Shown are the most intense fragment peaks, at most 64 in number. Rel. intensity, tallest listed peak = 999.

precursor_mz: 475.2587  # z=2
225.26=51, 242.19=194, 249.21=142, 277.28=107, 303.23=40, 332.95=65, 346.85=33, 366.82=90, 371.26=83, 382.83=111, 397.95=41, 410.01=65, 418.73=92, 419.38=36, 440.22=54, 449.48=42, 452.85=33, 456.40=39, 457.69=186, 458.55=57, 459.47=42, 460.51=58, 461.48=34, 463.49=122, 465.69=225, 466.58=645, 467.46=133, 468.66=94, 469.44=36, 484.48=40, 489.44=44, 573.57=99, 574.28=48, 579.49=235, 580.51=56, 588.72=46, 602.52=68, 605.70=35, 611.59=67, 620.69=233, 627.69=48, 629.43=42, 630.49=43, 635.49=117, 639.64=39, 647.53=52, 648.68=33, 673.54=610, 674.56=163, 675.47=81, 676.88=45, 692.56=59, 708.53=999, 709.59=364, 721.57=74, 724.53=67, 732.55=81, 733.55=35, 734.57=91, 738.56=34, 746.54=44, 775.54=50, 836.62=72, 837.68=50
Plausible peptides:
  LQELYQR | 99%
Modifications: none
Molecular formula: C42H68N12O13
Mass error: -0.0 ppm
Matched peaks:
y5+ 708.53
p-H2O++ 466.58
y5+ isotope 709.59
y4+ 579.49
b2+ 242.19
b3+ 371.26
y6+ 836.62
y4+ isotope 580.51
b5+ 647.53
b2-NH3+ 225.26
b6+ 775.54
y6+ isotope 837.68
b5-NH3+ 630.49
b5-H2O+ 629.43
b4+ 484.48
y2+ 303.23

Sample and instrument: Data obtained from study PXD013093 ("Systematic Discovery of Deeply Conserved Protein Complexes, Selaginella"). The material is from Selaginella moellendorffii. Experimental condition: run type: fraction series; material: green tissue; extract: native protein extract, size exclusion chromatography; fraction: SEC fraction 26. Protein cleavage by trypsin. The experiment used Orbitrap Fusion Lumos as its mass spectrometer. Fragment tolerance: 0.5 m/z.